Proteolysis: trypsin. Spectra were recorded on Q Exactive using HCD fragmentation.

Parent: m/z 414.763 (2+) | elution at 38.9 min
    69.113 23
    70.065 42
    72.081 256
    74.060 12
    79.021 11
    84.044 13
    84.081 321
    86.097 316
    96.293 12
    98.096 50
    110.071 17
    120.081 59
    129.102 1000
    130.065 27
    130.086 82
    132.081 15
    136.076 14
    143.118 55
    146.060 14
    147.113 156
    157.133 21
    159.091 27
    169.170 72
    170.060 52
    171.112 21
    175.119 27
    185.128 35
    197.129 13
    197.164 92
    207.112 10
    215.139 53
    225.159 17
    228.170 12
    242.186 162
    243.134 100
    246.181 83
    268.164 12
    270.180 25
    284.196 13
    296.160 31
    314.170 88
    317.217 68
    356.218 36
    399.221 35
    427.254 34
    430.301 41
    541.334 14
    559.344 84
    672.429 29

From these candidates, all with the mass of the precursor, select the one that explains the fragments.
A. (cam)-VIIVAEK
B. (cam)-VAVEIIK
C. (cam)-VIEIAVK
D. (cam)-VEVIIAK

(cam)-VIEIAVK, labeled C. The b and y ions that match come to 4 for A, 2 for B, 8 for C and 2 for D.

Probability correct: 0.90
Marked peaks: {"72.081": "imm V", "84.044": "imm E-H2O", "84.081": "imm K-NH3", "86.097": "imm L/I", "129.102": "a1", "130.086": "y1-NH3", "143.118": "internal AV-CO", "147.113": "y1", "157.133": "internal IA-CO", "171.112": "internal AV", "185.128": "internal IA", "215.139": "internal IE-CO", "228.170": "y2-H2O", "242.186": "a2", "243.134": "internal IE", "246.181": "y2", "270.180": "b2", "284.196": "internal IAV", "296.160": "internal EIA-H2O", "314.170": "internal EIA", "317.217": "y3", "356.218": "internal IEI", "399.221": "b3", "427.254": "internal IEIA", "430.301": "y4", "541.334": "y5-H2O", "559.344": "y5", "672.429": "y6"}